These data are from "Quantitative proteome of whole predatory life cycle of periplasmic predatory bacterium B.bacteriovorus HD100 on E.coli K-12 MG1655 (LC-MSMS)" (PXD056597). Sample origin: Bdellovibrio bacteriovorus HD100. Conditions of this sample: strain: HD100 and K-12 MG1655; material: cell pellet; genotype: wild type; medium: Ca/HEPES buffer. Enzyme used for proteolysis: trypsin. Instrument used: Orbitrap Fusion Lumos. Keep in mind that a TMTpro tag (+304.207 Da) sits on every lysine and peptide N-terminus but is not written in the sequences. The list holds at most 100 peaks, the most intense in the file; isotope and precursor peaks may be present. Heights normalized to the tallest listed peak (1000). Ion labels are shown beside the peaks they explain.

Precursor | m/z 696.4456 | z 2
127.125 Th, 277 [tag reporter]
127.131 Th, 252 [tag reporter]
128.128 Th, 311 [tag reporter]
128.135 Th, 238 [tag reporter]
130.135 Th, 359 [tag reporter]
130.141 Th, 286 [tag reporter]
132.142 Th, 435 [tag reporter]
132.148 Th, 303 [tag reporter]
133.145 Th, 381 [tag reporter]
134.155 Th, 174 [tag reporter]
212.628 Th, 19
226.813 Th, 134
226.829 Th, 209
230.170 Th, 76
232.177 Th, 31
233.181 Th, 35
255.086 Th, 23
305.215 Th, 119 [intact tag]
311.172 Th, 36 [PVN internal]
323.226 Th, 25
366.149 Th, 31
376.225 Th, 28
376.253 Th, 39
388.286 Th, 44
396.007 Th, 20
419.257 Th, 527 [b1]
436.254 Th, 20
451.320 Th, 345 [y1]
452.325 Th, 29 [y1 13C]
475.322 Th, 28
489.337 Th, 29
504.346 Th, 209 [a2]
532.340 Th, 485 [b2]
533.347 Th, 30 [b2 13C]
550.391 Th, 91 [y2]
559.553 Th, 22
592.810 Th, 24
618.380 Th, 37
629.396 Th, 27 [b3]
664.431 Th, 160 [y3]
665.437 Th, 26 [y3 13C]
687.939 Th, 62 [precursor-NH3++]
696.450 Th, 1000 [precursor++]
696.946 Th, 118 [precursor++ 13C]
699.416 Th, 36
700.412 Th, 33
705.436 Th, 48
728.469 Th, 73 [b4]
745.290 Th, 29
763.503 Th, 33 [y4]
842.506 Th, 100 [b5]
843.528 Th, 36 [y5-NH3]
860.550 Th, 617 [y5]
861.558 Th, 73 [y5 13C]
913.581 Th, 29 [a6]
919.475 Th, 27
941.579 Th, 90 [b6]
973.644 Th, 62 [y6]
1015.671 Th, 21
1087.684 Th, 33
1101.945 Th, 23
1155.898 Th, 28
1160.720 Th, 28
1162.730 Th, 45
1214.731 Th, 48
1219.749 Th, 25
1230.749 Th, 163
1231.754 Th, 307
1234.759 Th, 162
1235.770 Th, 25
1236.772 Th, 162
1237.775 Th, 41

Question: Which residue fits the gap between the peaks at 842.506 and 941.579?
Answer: The distance between the peaks is 99.073, which fits the residue mass of valine (V), 99.068.

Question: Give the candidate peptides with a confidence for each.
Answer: NIPVNVK
Match confidence: 99%

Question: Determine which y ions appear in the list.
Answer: y1, y2, y3, y4, y5 and y6.

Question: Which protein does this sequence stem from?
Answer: Uncharacterized protein (Bd0641, Q6MQ44), residues 236 to 242.